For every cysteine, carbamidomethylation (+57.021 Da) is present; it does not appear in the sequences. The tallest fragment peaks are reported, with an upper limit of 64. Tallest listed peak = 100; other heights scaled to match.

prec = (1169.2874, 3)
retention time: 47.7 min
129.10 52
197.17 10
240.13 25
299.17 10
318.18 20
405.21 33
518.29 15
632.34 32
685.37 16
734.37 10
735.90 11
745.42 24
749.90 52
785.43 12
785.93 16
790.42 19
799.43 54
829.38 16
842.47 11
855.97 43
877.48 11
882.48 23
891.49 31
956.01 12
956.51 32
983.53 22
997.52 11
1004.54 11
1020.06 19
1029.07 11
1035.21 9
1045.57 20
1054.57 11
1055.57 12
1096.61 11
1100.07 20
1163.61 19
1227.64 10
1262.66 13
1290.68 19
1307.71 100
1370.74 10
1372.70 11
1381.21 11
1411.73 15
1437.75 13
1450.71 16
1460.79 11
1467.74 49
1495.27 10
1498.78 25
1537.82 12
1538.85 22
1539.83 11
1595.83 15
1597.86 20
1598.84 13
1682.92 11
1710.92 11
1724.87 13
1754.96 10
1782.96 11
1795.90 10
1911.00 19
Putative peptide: KLELSDNRVSGGLEVLAEKCPNLTHLNLSGNK - 99%
Modifications: only the fixed ones | Molecular formula: C149H253N45O50S | Mass error: +1.3 ppm | Matched intensity: 73% | Protein: Acidic leucine-rich nuclear phosphoprotein 32 family member A (ANP32A, P39687) | Protein positions: 68-99 | Taxon: Homo sapiens | Measured neutral mass: 3504.840 Da | Order not shown by the fragments: K1-R8, S10-L13, P21-N22, G30-K32
Fragment matches:
129.10 52 "y1-18"
197.17 10 "?"
240.13 25 "?"
299.17 10 "?"
318.18 20 "y3"
405.21 33 "y4"
518.29 15 "y5"
632.34 32 "y6"
685.37 16 "b13(2+)"
734.37 10 "y13(2+)"
735.90 11 "?"
745.42 24 "y7"
749.90 52 "b14(2+)"
785.43 12 "?"
785.93 16 "?"
790.42 19 "b15-18(2+)"
799.43 54 "b15(2+)"
829.38 16 "?"
842.47 11 "?"
855.97 43 "b16(2+)"
877.48 11 "?"
882.48 23 "y8"
891.49 31 "b17(2+)"
956.01 12 "b18(2+)"
956.51 32 "b8"
983.53 22 "y9"
997.52 11 "?"
1004.54 11 "y18(2+)"
1020.06 19 "b19(2+)"
1029.07 11 "?"
1035.21 9 "?"
1045.57 20 "?"
1054.57 11 "?"
1055.57 12 "b9"
1096.61 11 "y10"
1100.07 20 "b20(2+)"
1163.61 19 "prec-17(3+)"
1227.64 10 "?"
1262.66 13 "?"
1290.68 19 "y12-17"
1307.71 100 "y12"
1370.74 10 "?"
1372.70 11 "b25-17(2+)"
1381.21 11 "b25(2+)"
1411.73 15 "?"
1437.75 13 "b26(2+)"
1450.71 16 "y13-17"
1460.79 11 "?"
1467.74 49 "y13"
1495.27 10 "?"
1498.78 25 "b14"
1537.82 12 "?"
1538.85 22 "?"
1539.83 11 "?"
1595.83 15 "y14"
1597.86 20 "b15"
1598.84 13 "?"
1682.92 11 "?"
1710.92 11 "b16"
1724.87 13 "y15"
1754.96 10 "?"
1782.96 11 "?"
1795.90 10 "y16"
1911.00 19 "b18"

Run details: The origin of the sample is Homo sapiens. Experimental condition: clinical group: histologically normal; time: fetal; material: testis; extract: basic reversed-phase peptide fractionation; method: basic reversed-phase fractionation, LTQ Orbitrap Elite; fraction: 22. The digest was prepared with trypsin. The technique used to fragment the peptides was HCD.